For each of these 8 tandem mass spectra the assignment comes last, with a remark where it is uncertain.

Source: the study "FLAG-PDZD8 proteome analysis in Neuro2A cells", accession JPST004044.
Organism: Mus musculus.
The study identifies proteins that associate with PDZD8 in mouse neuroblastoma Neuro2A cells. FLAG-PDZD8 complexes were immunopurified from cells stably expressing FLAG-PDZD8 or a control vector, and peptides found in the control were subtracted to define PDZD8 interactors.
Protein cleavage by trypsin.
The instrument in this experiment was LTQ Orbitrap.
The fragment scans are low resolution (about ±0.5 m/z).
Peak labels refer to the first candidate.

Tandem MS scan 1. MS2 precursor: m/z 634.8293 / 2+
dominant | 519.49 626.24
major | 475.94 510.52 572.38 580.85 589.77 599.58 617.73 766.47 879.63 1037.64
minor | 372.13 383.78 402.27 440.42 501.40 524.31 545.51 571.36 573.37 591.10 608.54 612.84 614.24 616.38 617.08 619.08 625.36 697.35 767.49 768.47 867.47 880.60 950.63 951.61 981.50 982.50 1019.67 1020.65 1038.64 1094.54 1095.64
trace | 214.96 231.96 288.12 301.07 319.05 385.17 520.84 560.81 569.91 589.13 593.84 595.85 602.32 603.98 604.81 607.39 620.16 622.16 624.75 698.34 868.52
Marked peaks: 288.12 (y2) | 301.07 (b3-H2O) | 319.05 (b3) | 372.13 (b4-H2O) | 383.78 (y6++) | 402.27 (y3) | 440.42 (y7++) | 475.94 (y8++) | 501.40 (y4) | 510.52 (y9-H2O++) | 519.49 (y9++) | 572.38 (y5) | 573.37 (y5 13C) | 599.58 (y10++) | 626.24 (p-H2O++) | 697.35 (b6) | 698.34 (b6 13C) | 766.47 (y6) | 767.49 (y6 13C) | 867.47 (b8) | 868.52 (b8 13C) | 879.63 (y7) | 880.60 (y7 13C) | 950.63 (y8) | 951.61 (y8 13C) | 981.50 (b9) | 1019.67 (y9-H2O) | 1020.65 (y9-NH3) | 1037.64 (y9) | 1038.64 (y9 13C) | 1094.54 (b10) | 1095.64 (b10 13C)
Call: AC[+57.0215]SAIH[+57.0215]AVNLR (good)
Molecular formula: C52H89N19O16S | Precursor mass error: -1.2 ppm | Intensity explained: 72% | Cleavages seen: 10 of 10 | From protein: Protein flightless-1 homolog (Flii, Q9JJ28) | Taxon: Mus musculus

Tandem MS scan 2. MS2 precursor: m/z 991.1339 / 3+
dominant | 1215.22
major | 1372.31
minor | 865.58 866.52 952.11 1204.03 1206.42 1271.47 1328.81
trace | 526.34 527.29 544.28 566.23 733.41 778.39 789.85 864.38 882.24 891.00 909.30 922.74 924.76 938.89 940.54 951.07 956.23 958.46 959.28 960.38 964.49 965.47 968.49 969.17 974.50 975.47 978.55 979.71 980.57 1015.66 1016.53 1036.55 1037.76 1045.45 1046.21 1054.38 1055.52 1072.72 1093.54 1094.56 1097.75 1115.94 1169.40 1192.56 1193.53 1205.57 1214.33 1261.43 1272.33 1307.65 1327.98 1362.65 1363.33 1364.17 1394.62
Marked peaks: none made
Call: none found

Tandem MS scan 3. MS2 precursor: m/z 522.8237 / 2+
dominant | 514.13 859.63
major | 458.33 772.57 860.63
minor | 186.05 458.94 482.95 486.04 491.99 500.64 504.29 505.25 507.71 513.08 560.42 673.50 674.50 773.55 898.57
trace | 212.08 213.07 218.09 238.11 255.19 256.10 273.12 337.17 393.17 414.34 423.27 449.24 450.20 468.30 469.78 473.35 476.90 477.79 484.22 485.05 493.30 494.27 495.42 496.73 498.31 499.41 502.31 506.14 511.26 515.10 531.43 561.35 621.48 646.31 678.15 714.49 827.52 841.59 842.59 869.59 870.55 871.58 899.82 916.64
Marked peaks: 186.05 (b1) | 218.09 (y2) | 255.19 (b2-H2O) | 256.10 (b2-NH3) | 273.12 (b2) | 468.30 (b4-NH3) | 473.35 (y5) | 514.13 (p-H2O++) | 560.42 (y6) | 561.35 (y6 13C) | 673.50 (y7) | 674.50 (y7 13C) | 714.49 (b7) | 772.57 (y8) | 773.55 (y8 13C) | 827.52 (b8) | 841.59 (y9-H2O) | 859.63 (y9) | 860.63 (y9 13C) | 898.57 (b9)
Call: [+57.0215]-KSVLSAALAK (tentative); alternatively K[+57.0215]SVLSAALAK (speculative)
Same sequence; the site is what is uncertain.

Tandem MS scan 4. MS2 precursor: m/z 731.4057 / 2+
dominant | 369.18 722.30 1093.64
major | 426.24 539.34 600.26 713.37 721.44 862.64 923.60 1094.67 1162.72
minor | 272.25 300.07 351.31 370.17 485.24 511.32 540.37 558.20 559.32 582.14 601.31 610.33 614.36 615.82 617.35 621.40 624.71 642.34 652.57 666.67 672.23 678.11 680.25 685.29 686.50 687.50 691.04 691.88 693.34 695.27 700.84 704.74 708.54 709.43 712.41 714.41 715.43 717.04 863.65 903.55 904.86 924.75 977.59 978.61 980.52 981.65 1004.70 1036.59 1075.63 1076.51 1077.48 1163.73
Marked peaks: 300.07 (b2) | 351.31 (y3-H2O) | 369.18 (y3) | 370.17 (y3 13C) | 485.24 (b4) | 539.34 (y5) | 540.37 (y5 13C) | 582.14 (y11++ or b5-H2O) | 600.26 (b5) | 601.31 (b5 13C) | 652.57 (y6) | 680.25 (b6-NH3) | 722.30 (p-H2O++) | 862.64 (y8) | 863.65 (y8 13C) | 923.60 (b8) | 924.75 (b8 13C) | 977.59 (y9) | 978.61 (y9 13C) | 980.52 (b9) | 1075.63 (b10-H2O) | 1076.51 (b10-NH3) | 1077.48 (b10-NH3 13C) | 1093.64 (b10) | 1094.67 (b10 13C) | 1162.72 (y11) | 1163.73 (y11 13C)
Call: [+57.0215]-LEGQDPLLGLPPR (fair); alternatively LE[+57.0215]GQDPLLGLPPR (speculative)
Same sequence; the site is what is uncertain.

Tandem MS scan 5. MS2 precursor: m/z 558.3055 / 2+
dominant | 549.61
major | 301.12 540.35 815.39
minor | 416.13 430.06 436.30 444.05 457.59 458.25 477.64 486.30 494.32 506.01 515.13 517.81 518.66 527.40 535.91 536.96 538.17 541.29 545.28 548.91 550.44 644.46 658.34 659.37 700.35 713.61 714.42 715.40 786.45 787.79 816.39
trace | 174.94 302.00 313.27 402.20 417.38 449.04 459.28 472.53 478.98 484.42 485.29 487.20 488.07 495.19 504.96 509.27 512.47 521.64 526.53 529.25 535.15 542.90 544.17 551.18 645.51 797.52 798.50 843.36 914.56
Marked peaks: 301.12 (y3) | 416.13 (y4) | 458.25 (b4) | 486.30 (y9++) | 545.28 (y5) | 549.61 (p-H2O++) | 658.34 (y6) | 700.35 (b6) | 786.45 (y7) | 815.39 (b7) | 816.39 (b7 13C) | 914.56 (y8)
Call: [+57.0215]-SGKKLEDGPK (fair)

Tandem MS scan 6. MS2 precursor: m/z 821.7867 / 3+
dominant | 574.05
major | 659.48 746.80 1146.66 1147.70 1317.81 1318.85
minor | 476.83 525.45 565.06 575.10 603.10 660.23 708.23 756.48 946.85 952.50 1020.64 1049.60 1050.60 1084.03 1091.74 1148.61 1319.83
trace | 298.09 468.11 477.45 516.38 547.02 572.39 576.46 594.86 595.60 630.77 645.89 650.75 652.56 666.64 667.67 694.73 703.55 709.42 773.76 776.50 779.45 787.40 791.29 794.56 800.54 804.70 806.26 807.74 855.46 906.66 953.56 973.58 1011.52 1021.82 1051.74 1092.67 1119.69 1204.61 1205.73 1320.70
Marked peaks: 476.83 (y9++) | 525.45 (y10++) | 565.06 (y11-H2O++) | 572.39 (y5) | 574.05 (y11++) | 603.10 (b11++) | 659.48 (b12++) | 708.23 (b13++) | 746.80 (y21+++) | 756.48 (b14++) | 855.46 (y8) | 906.66 (y17++) | 946.85 (b18++) | 952.50 (y9) | 953.56 (y9 13C) | 1049.60 (y10) | 1050.60 (y10 13C) | 1084.03 (y20++) | 1091.74 (b10) | 1092.67 (b10 13C) | 1146.66 (y11) | 1147.70 (y11 13C) | 1204.61 (b11) | 1205.73 (b11 13C) | 1317.81 (b12) | 1318.85 (b12 13C)
Call: PEAPEKPDKVLLPPPPADKPAEK (good)
Molecular formula: C113H183N27O34 | Precursor mass error: -1.5 ppm | Intensity explained: 77% | Cleavages seen: 10 of 22 | From protein: PDZ domain-containing protein 8 (Pdzd8, B9EJ80) | Taxon: Mus musculus

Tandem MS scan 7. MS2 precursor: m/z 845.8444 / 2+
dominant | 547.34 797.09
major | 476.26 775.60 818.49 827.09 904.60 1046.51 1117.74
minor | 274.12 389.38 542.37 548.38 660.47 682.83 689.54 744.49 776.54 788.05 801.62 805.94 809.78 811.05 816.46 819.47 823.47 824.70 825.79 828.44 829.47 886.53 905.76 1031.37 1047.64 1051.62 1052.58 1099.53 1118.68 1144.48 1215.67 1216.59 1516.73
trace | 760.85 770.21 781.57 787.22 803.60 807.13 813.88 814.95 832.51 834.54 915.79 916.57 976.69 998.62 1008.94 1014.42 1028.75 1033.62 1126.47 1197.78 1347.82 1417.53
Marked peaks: 274.12 (y2) | 389.38 (y3) | 476.26 (y4) | 542.37 (b5-H3PO4) | 547.34 (y5) | 548.38 (y5 13C) | 660.47 (y6) | 682.83 (y12-H3PO4++) | 775.60 (y7) | 776.54 (y7 13C) | 787.22 (b6) | 797.09 (p-H3PO4++) | 818.49 (b7-H3PO4) | 886.53 (y8-H2O) | 904.60 (y8) | 905.76 (y8 13C) | 1014.42 (b8-NH3) | 1031.37 (b8) | 1033.62 (y9-H2O) | 1046.51 (b9-H3PO4) | 1047.64 (b9-H3PO4 13C) | 1051.62 (y9) | 1052.58 (y9 13C) | 1126.47 (b9-H2O) | 1144.48 (b9) | 1215.67 (b10) | 1216.59 (b10 13C) | 1417.53 (b12) | 1516.73 (b13)
Call: DLDS[+79.9663]EFEDLASDVR (good)
Molecular formula: C67H104N17O32P | Precursor mass error: -1.7 ppm | Intensity explained: 65% | Cleavages seen: 9 of 13 | From protein: PDZ domain-containing protein 8 (Pdzd8, B9EJ80) | Taxon: Mus musculus

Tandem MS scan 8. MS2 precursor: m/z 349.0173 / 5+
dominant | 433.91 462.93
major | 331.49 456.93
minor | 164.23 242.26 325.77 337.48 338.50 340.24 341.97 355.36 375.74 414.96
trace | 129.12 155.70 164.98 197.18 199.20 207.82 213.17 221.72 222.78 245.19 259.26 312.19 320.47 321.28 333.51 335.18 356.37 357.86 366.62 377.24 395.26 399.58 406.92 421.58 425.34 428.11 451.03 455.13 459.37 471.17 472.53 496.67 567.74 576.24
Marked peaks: 129.12 (y1-H2O) | 221.72 (b4++) | 222.78 (y4++) | 242.26 (b2) | 331.49 (y9+++ or y3) | 338.50 (b3-NH3) | 355.36 (b3) | 356.37 (b3 13C) | 414.96 (b8-H2O++ or y11+++) | 425.34 (b4-NH3) | 433.91 (y12+++) | 456.93 (y13-H2O+++) | 462.93 (y13+++)
Call: KLISGIHPPPQKLPSK selected as M+1 (good)
Molecular formula: C81H138N22O20 | Intensity explained: 73% | Cleavages seen: 4 of 15 | From protein: PDZ domain-containing protein 8 (Pdzd8, B9EJ80) | Taxon: Mus musculus